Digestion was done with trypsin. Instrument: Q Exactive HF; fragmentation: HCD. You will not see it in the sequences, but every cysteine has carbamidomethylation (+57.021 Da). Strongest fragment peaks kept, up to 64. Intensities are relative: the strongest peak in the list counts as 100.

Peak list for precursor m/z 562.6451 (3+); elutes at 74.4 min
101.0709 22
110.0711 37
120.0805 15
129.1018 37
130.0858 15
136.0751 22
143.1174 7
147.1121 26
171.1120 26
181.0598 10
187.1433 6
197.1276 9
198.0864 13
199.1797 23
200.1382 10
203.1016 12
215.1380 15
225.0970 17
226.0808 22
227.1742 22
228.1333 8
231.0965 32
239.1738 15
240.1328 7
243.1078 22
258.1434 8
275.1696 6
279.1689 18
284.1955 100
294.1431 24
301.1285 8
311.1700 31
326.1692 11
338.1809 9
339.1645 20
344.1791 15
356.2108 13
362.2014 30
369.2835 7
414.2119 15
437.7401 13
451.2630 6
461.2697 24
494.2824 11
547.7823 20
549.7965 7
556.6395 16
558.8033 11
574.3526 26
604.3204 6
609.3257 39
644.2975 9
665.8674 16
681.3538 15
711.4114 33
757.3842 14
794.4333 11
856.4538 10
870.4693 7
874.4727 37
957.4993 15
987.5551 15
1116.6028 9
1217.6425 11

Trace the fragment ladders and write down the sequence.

Neutral mass 1684.913 Da (precursor m/z 562.6451, 3+).

In the y series, reading runs from the C-terminus and begins at water plus a proton (19.018):
y1 147.1121: +128.0943 = K
y2 275.1696: +128.0575 = Q
y3 362.2014: +87.0318 = S
y4 461.2697: +99.0683 = V
y5 574.3526: +113.0829 = L/I
y6 711.4114: +137.0588 = H
y7 874.4727: +163.0613 = Y
y8 987.5551: +113.0824 = L/I
y9 1116.6028: +129.0477 = E
y10 1217.6425: +101.0397 = T
MH+ minus the last y ion: 468.28 = an unassigned stretch

That gives [468.28 Da]TELYHLVSQK; these steps do not settle the rest. Each L may be isoleucine.

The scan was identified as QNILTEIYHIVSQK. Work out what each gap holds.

- QNIL: calculated 468.270, observed 468.28
Calculated mass 1684.915 Da; observed 1684.913 Da.

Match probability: 0.99
Identified fragments: 101.0709 a1, 110.0711 imm H, 129.1018 y1-18, 130.0858 y1-17, 136.0751 imm Y, 147.1121 y1, 187.1433 internal-LT-28, 197.1276 internal-LT-18, 199.1797 internal-IL-28, 200.1382 internal-NI-28, 203.1016 internal-TE-28, 215.1380 internal-LT, 225.0970 b2-18, 226.0808 b2-17, 227.1742 internal-IL, 228.1333 internal-NI, 231.0965 internal-TE, 243.1078 b2, 258.1434 y2-17, 275.1696 y2, 279.1689 y5-17^2+, 301.1285 internal-YH, 326.1692 internal-LTE-18, 338.1809 b3-18, 339.1645 b3-17, 344.1791 internal-LTE, 356.2108 y6^2+, 362.2014 y3, 414.2119 internal-IYH, 437.7401 y7^2+, 451.2630 b4-18, 461.2697 y4, 494.2824 y8^2+, 547.7823 b9-18^2+, 549.7965 y9-18^2+, 556.6395 p-18^3+, 558.8033 y9^2+, 574.3526 y5, 604.3204 b10-18^2+, 609.3257 y10^2+, 665.8674 y11^2+, 681.3538 b6-18, 711.4114 y6, 794.4333 b7-18, 874.4727 y7, 957.4993 b8-18, 987.5551 y8, 1116.6028 y9, 1217.6425 y10